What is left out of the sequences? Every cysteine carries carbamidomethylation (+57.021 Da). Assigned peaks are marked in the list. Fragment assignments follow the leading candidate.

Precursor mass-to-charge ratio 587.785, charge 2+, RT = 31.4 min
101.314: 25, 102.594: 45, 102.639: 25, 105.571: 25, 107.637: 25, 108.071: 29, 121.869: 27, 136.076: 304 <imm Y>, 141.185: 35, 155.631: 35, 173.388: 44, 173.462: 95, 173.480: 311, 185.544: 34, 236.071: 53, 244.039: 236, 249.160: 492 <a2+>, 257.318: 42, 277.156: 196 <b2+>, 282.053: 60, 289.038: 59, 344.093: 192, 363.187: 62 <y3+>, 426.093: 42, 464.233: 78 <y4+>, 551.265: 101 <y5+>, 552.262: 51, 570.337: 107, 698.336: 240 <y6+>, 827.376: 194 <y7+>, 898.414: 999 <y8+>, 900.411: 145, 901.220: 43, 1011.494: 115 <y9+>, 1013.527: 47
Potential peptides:
1) YLAEFSTSEK (99%)
Organism: Schizosaccharomyces japonicus
Residues whose order the peaks leave open: S8-K10

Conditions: Sample source (organism): Schizosaccharomyces japonicus. The sample: material: vegetative cells; genotype: parental strain (untagged); treatment: no bait (parental control); extract: streptavidin enrichment of biotinylated proteins. enzyme=trypsin. Run on Orbitrap Fusion, fragmented with HCD.